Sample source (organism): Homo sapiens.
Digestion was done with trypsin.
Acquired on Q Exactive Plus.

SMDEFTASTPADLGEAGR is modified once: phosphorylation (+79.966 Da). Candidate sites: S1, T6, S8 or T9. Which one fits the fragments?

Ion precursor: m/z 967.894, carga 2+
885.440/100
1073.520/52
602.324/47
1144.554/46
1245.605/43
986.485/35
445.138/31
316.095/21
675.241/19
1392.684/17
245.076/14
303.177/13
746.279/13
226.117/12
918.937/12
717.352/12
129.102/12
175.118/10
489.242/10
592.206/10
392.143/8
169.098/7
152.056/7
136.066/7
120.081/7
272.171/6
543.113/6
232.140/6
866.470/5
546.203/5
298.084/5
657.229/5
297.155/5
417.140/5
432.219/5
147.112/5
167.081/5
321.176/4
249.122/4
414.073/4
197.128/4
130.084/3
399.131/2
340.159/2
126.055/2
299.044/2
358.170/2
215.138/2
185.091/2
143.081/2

Putting the modification on S1 matches b4 at 543.113, y13 at 1245.605 and y14 at 1392.684; putting it on T6 does not. The ion evidence from y11 at 1073.520, y12 at 1144.554 and y13 at 1245.605 matches a modified S1 and not a modification on S8. The assignment to S1 agrees with y11 at 1073.520, y12 at 1144.554 and y13 at 1245.605, while the assignment to T9 does not. S1 bears the modification, and the peptide is S[Phospho]MDEFTASTPADLGEAGR.

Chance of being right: 99%
Matched peaks:
imm F	120.081
int PA	169.098
y1	175.118
y2	232.140
int DE	245.076
int FT	249.122
b2	299.044
y3	303.177
b3-98	316.095
int DEF	392.143
b3	414.073
y4	432.219
b4-98	445.138
y5	489.242
b4	543.113
b5-98	592.206
y6	602.324
y7	717.352
y9	885.440
y10	986.485
y11	1073.520
y12	1144.554
y13	1245.605
y14	1392.684